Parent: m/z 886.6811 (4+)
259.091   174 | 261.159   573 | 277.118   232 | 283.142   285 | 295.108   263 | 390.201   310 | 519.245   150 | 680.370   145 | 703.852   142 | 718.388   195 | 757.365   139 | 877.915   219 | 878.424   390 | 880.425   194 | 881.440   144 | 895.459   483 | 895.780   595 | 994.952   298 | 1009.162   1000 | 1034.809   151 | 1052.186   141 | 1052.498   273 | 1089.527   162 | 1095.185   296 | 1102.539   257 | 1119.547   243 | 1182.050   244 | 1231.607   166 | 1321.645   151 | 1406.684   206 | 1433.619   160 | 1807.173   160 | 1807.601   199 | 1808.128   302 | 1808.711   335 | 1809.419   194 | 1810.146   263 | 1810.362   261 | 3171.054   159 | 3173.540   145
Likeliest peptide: LFEEPEDPSNRSFFSEIISSISDVKFSHSGR (low)
Fragment ions:
y27^3	1009.162
b2	261.159
y24^3	895.459
b3	390.201
y29^3	1095.185
y10-NH3	1102.539
y10	1119.547
y13	1406.684
b4	519.245
y13^2	703.852
y28^3	1052.186

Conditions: Organism: Homo sapiens. Sample details: strain: HEK293; material: cell lysate; extract: GFP-Trap affinity pull-down. The protease here was trypsin. Fragmentation was carried out by HCD, with Q Exactive HF-X as the instrument.